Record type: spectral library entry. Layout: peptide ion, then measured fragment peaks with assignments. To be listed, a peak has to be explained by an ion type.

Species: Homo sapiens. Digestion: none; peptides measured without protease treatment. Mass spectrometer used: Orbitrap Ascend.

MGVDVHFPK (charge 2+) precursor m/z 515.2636
(120.0808,47%) <imm F> / (129.1024,36%) <y1-H2O>
(147.1131,16%) <y1> / (244.1666,18%) <y2>
(742.3906,34%) <y6> / (898.4855,100%) <y8>
Match confidence: good

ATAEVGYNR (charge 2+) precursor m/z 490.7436
(136.0759,7%) <imm Y> / (145.0973,19%) <a2>
(155.0817,20%) <b2-H2O> / (173.0923,17%) <b2>
(175.1191,6%) <y1> / (201.0873,12%) <int AE>
(226.1190,20%) <b3-H2O> / (302.1357,5%) <int TAE>
(304.6614,6%) <y5(2+)> / (355.1617,7%) <b4-H2O>
(373.1721,13%) <b4> / (452.2261,8%) <y3>
(509.2470,88%) <y4> / (608.3157,79%) <y5>
(719.3472,10%) <y6-H2O> / (737.3583,62%) <y6>
(808.3944,100%) <y7> / (909.4452,6%) <y8>
Match confidence: firm

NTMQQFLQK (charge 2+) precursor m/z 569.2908
(120.0808,29%) <imm F> / (129.1023,49%) <y1-H2O>
(130.0864,47%) <y1-NH3> / (147.1132,26%) <y1>
(188.1030,21%) <a2> / (216.0981,16%) <b2>
(258.1451,19%) <y2-NH3> / (275.1711,16%) <y2>
(388.2548,12%) <y3> / (535.3241,20%) <y4>
(663.3823,32%) <y5> / (774.4157,28%) <y6-NH3>
(791.4362,55%) <y6> / (922.4808,100%) <y7>
Match confidence: firm

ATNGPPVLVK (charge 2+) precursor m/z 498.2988
(129.1024,24%) <y1-H2O> / (130.0865,10%) <y1-NH3>
(145.0974,19%) <a2> / (147.1130,13%) <y1>
(173.0924,13%) <b2> / (246.1819,9%) <y2>
(359.2657,7%) <y3> / (555.3878,25%) <y5>
(652.4402,81%) <y6> / (709.4617,74%) <y7>
(806.4773,26%) <y8-NH3> / (823.5051,100%) <y8>
(907.5283,10%) <y9-NH3>
Match confidence: firm